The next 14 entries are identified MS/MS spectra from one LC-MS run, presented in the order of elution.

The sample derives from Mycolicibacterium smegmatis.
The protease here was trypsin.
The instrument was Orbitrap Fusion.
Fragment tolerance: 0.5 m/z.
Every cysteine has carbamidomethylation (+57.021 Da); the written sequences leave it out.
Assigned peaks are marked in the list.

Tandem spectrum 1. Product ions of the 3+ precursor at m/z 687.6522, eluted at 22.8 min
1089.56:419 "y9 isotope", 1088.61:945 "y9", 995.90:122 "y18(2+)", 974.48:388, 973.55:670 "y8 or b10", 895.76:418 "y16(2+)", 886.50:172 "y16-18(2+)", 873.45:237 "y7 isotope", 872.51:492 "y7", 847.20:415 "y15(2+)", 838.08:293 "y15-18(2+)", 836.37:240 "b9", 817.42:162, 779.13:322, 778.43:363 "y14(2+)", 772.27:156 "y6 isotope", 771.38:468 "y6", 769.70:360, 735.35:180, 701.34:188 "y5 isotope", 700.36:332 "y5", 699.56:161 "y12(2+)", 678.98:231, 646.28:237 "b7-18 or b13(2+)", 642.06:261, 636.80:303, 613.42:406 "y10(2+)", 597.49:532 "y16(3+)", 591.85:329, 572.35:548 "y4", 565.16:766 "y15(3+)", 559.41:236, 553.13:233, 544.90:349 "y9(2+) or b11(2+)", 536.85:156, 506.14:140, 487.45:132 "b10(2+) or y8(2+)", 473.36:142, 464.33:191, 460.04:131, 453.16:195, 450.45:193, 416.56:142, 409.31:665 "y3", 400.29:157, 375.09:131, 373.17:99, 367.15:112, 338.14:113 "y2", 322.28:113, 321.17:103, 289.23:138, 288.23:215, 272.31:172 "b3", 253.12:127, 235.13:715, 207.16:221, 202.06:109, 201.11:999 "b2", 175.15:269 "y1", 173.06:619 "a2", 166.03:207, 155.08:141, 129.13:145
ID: AEAPHSAATHDTTAQYAYR (0.99)
Explained intensity: 63%
Residues the ladder does not order: S6-A7, A8-T9, D11-T12

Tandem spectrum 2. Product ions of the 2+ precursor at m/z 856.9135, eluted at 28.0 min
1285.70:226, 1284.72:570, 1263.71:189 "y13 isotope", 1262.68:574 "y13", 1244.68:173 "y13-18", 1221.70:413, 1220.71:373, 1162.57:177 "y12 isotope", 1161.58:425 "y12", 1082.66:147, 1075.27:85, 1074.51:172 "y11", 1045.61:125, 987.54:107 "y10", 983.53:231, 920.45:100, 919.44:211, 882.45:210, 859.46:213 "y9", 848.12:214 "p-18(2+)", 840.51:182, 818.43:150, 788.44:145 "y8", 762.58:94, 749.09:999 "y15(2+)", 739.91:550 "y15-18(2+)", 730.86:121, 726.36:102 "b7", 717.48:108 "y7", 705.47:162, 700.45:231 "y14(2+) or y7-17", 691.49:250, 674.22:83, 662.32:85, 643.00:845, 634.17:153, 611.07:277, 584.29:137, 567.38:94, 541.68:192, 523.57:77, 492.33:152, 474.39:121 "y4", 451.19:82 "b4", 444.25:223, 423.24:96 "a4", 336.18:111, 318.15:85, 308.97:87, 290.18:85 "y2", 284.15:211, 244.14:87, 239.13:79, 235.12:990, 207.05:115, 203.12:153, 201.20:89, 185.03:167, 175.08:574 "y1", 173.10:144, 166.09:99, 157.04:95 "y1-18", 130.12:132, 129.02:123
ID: TDPHTSSQAAATAIADR (0.99)
Explained intensity: 39%
Residues the ladder does not order: T1-D2, P3-H4, A11-A13, I14-A15

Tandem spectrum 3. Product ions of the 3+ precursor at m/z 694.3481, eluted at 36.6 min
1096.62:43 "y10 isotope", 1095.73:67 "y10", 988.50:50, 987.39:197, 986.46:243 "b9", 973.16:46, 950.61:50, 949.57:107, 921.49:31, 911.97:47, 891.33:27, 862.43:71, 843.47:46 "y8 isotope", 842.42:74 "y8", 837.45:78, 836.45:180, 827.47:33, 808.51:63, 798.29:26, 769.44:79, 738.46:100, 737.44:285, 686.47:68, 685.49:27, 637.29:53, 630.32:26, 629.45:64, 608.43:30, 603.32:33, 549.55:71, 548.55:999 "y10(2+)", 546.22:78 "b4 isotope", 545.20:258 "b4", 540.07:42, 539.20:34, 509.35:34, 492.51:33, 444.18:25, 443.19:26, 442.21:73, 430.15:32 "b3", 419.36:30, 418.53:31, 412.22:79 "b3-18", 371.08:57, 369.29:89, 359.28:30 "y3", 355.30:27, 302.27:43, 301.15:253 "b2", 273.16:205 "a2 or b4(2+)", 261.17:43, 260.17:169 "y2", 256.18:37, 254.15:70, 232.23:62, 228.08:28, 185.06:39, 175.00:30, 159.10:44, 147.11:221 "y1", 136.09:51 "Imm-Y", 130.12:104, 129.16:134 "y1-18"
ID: HYEDPSAADPRPSAVEVIK (0.90)
Explained intensity: 51%
Residues the ladder does not order: H1-Y2, P5-D9, P10-R11, P12-E16

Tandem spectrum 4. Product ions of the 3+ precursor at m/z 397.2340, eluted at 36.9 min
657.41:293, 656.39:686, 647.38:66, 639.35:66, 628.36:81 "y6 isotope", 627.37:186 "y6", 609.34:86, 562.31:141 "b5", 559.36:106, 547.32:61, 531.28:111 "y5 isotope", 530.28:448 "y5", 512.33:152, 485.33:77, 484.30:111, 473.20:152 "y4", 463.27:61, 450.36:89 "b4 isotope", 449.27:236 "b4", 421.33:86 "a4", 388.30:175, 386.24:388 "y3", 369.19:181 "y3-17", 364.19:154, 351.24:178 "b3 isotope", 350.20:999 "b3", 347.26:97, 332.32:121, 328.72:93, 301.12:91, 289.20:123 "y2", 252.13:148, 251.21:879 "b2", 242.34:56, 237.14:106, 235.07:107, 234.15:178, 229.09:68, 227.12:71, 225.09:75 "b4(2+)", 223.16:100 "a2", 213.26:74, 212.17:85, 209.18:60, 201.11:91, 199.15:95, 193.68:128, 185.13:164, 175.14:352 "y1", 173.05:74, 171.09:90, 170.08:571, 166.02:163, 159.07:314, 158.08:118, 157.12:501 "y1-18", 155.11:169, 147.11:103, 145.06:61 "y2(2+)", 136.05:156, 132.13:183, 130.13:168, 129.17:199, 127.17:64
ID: LHVVLPGSPNR as its M+1 isotope (0.90) / AIVLHPGPMVR (0.05)
Another sequence also explains some of the peaks.
Explained intensity: 46%
Residues the ladder does not order: L1-H2

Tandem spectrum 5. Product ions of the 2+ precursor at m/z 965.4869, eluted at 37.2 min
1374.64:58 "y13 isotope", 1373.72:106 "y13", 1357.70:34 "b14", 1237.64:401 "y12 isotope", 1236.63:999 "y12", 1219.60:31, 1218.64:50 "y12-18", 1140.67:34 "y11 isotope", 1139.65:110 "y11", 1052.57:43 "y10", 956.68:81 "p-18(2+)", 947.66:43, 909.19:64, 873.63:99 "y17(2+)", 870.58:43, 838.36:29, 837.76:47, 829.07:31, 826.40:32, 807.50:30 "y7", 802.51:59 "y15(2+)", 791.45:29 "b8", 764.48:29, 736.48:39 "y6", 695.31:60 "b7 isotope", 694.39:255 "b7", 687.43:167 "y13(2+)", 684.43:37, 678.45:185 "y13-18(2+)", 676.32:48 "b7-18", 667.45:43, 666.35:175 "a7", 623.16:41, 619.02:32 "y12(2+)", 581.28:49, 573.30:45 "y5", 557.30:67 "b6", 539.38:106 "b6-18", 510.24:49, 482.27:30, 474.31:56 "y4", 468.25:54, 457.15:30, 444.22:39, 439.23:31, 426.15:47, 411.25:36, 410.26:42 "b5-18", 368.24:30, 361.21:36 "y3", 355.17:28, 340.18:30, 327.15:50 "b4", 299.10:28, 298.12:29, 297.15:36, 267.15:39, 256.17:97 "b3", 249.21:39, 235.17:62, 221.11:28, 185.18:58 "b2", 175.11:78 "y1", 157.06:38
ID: IAAATEHPSSGTAYVLGER (0.99)
Explained intensity: 75%
Residues the ladder does not order: I1-A2, T5-E6, S10-T12, G17-E18

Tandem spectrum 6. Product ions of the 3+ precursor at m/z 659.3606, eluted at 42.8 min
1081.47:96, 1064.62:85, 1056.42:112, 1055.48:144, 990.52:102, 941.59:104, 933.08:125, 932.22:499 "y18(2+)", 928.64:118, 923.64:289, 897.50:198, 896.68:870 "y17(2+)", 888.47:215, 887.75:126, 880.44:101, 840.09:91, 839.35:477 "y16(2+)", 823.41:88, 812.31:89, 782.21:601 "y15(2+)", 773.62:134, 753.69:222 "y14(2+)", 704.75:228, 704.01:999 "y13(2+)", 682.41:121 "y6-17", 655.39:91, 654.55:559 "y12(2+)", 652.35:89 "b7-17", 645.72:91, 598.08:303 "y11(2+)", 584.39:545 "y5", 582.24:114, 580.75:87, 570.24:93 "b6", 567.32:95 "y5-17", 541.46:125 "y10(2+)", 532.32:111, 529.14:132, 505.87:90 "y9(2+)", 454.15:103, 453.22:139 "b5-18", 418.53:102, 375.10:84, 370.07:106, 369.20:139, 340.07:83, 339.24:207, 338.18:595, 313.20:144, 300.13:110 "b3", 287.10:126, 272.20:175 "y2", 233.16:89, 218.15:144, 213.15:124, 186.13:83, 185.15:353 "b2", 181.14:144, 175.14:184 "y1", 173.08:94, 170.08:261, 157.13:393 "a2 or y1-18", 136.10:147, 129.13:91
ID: LADNGVVLIASSHDVGRPR (0.99)
Explained intensity: 54%
Residues the ladder does not order: S11-D14, V15-R17

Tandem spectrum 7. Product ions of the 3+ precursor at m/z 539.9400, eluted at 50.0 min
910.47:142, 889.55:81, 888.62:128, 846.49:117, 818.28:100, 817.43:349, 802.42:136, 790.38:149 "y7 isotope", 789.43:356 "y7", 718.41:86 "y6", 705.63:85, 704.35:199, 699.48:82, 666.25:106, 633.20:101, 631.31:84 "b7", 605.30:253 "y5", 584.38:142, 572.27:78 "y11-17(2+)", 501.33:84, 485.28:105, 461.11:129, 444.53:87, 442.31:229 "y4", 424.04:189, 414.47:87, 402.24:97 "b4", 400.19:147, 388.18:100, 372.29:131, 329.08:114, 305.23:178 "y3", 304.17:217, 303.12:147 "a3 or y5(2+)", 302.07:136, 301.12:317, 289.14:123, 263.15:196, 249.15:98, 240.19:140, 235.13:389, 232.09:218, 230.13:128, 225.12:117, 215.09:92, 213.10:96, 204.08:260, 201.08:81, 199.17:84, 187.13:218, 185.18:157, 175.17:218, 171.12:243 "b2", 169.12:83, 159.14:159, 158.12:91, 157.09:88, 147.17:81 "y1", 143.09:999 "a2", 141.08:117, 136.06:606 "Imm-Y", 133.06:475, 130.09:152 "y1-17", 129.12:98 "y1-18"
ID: GLCAGGDVVALYHSAK (0.99)
Explained intensity: 35%
Residues the ladder does not order: G1-L2, C3-A4, G5-D7, S14-A15

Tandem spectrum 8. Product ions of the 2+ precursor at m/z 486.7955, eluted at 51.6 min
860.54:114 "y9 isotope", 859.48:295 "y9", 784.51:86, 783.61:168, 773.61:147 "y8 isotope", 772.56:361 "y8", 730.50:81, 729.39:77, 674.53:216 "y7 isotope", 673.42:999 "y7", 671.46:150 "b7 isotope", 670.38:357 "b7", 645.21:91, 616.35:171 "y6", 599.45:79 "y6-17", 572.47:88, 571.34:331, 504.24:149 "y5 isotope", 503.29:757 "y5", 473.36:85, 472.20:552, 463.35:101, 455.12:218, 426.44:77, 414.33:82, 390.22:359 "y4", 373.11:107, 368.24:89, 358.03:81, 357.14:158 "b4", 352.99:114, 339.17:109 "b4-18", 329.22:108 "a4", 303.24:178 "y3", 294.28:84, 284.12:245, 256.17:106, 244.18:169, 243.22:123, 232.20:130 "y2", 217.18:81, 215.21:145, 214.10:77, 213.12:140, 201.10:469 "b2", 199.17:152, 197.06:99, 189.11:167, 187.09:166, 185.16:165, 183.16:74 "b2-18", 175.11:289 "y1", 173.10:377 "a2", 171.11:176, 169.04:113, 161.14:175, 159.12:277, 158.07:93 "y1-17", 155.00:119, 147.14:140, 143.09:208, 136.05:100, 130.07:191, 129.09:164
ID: LSVGIISAGR (0.99)
Explained intensity: 51%
Residues the ladder does not order: none

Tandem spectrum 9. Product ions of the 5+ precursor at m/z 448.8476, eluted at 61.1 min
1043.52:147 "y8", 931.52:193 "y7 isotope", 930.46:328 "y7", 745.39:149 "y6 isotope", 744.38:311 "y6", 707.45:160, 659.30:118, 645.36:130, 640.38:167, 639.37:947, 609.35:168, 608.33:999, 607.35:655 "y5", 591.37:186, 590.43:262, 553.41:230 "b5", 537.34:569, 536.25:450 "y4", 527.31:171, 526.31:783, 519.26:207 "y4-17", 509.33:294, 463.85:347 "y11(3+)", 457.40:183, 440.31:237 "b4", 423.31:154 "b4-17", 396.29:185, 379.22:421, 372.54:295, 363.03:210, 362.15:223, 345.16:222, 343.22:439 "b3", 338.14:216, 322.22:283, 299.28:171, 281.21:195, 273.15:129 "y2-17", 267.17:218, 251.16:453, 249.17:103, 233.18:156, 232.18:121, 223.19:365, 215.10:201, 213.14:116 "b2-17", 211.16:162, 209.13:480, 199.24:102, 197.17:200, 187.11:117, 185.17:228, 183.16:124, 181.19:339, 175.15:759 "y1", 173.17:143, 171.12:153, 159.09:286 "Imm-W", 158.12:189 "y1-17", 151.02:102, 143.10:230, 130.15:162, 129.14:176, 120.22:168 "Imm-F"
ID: KTLPLVAEHAHIWHAFVDR (0.99)
Explained intensity: 32%
Residues the ladder does not order: K1-L3, V6-E8, H9-H11, F16-D18

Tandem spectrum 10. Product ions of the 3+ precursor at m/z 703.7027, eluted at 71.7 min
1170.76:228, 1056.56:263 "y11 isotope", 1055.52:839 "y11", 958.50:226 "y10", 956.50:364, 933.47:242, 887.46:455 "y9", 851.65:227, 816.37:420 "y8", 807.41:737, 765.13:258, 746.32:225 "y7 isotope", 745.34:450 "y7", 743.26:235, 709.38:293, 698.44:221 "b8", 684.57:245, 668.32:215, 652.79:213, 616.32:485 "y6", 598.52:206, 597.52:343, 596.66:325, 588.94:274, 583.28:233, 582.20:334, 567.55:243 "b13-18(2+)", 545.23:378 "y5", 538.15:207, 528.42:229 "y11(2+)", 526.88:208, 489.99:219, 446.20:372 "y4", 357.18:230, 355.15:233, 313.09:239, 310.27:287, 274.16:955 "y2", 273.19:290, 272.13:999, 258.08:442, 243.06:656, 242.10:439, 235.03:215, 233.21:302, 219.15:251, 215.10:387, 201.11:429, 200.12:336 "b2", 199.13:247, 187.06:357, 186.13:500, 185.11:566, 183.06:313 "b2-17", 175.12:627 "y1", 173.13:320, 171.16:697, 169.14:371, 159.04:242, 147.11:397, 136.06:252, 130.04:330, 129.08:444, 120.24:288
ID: AQTGVAAVAVADPAAAEAVGDVR (0.99)
Explained intensity: 31%
Residues the ladder does not order: A1-Q2, T3-V8, A9-D12, G20-D21

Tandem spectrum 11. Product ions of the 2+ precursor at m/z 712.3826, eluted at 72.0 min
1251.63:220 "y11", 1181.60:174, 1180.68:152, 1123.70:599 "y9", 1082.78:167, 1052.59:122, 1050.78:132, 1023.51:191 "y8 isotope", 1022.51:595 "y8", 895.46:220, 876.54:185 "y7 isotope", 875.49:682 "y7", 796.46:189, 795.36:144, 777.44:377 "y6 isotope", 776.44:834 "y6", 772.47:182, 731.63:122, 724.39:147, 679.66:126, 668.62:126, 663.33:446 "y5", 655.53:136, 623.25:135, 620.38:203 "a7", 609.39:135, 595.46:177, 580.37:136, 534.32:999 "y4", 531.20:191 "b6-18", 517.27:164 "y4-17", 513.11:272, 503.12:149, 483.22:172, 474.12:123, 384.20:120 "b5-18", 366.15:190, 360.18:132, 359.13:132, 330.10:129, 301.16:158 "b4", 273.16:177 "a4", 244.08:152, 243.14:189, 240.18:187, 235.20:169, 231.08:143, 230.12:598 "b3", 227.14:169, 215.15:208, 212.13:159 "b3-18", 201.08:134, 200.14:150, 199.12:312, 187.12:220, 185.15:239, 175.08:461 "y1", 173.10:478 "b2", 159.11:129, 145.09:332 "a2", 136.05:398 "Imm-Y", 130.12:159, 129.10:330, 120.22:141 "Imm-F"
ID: TAGATFVIEPYVR (0.99)
Explained intensity: 56%
Residues the ladder does not order: T1-A2, P10-V12

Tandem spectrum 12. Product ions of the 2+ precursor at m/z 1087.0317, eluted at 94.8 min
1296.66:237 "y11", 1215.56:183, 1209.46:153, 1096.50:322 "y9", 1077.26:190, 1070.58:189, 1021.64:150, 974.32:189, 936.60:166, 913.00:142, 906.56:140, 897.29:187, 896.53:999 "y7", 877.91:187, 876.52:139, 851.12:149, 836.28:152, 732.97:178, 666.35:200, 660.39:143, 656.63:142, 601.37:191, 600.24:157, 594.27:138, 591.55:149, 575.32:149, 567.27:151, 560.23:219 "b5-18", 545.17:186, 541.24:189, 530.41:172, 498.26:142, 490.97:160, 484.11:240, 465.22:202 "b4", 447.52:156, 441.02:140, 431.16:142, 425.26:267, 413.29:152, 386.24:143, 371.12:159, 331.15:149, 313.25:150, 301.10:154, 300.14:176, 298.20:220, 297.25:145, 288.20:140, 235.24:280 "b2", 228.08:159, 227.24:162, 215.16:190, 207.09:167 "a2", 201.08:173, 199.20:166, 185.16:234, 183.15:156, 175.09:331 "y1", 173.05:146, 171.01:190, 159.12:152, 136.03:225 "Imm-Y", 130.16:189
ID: AYTEIANNSITVPSFFENR (0.90)
Explained intensity: 24%
Residues the ladder does not order: A1-Y2, T3-E4, I5-N8, S9-I10, T11-V12, P13-N18

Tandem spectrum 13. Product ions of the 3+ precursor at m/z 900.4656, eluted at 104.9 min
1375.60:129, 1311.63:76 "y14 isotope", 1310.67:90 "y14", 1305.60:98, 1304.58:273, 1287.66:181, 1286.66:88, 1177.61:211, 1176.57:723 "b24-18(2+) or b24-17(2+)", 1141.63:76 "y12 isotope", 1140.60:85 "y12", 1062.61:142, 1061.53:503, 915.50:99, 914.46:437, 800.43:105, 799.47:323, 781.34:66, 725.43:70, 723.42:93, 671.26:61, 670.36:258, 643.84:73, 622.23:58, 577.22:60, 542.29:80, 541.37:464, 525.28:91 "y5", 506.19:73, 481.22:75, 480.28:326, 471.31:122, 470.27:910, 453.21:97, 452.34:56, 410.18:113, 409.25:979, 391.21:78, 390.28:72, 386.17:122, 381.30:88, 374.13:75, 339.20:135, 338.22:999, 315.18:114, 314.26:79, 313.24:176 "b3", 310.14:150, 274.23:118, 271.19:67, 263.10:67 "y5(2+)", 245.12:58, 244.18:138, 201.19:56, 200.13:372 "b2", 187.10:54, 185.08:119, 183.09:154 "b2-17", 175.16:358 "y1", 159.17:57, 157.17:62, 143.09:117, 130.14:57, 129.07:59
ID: AQLAFGEIM[Oxidation]ELAVGLGGTITGEHGVGR (0.90)
Explained intensity: 19%
Residues the ladder does not order: A1-Q2, A4-V13, G14-L15, G16-E22, H23-G26

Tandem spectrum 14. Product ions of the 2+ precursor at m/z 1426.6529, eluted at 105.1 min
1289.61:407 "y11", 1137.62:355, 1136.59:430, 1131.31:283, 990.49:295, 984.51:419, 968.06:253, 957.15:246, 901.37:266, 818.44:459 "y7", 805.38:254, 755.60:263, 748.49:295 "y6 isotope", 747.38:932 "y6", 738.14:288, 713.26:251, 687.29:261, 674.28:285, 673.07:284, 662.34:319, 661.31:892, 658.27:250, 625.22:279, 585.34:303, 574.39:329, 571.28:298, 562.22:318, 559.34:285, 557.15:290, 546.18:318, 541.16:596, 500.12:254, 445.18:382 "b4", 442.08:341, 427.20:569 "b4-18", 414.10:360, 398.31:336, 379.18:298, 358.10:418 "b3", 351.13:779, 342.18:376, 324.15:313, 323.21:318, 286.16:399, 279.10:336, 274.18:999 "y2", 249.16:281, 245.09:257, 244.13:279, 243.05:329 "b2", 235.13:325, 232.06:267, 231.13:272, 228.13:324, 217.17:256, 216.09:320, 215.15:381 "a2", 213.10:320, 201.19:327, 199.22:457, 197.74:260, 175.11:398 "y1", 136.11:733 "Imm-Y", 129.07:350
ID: LEDSINTYYFWMNTQQAPFNDVR (0.90)
Explained intensity: 27%
Residues the ladder does not order: L1-E2, I5-M12, N13-Q16, P18-D21